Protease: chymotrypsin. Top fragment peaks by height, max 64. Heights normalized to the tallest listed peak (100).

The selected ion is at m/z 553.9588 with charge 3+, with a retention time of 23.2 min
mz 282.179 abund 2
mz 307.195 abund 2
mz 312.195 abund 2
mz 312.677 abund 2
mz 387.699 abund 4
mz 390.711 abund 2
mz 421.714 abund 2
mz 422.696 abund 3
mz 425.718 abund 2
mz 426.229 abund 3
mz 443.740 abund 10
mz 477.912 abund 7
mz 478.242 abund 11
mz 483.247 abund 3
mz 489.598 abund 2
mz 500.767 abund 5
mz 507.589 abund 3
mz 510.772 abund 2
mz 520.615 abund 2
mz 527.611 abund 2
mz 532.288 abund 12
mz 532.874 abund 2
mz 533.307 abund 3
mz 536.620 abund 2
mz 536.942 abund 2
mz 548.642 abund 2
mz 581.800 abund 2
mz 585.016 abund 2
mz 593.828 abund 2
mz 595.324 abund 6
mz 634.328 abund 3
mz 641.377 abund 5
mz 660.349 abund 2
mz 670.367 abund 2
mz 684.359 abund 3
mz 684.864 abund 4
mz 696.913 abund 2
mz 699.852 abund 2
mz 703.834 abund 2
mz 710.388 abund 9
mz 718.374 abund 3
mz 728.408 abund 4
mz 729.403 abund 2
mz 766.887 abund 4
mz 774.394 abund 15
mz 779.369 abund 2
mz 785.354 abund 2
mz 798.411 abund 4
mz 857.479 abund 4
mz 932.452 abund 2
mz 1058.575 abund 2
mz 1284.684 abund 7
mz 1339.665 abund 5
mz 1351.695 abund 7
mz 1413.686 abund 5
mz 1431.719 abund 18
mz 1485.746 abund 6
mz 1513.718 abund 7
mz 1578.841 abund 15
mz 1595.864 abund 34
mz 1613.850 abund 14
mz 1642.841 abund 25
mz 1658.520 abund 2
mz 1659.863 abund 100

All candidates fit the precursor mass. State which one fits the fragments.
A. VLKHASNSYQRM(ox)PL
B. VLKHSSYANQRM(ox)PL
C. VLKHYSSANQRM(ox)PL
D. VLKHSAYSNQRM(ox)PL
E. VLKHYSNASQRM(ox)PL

C, i.e. VLKHYSSANQRM(ox)PL. Series b and y, matched ions: 5 for A, 8 for B, 11 for C, 8 for D and 8 for E.

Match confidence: 99%
Fragment assignments:
m/z 1659.86: parent
m/z 1431.72: b12
m/z 774.39: y6
m/z 532.29: y4
m/z 443.74: b8++
m/z 710.39: b6-H2O
m/z 1284.68: b11
m/z 641.38: b5
m/z 1413.69: b12-H2O
m/z 500.77: b9++
m/z 387.70: y6++
m/z 798.41: b7-NH3
m/z 728.41: b6
m/z 634.33: b11-NH3++
m/z 312.68: b5-NH3++
m/z 660.35: y5
m/z 932.45: y8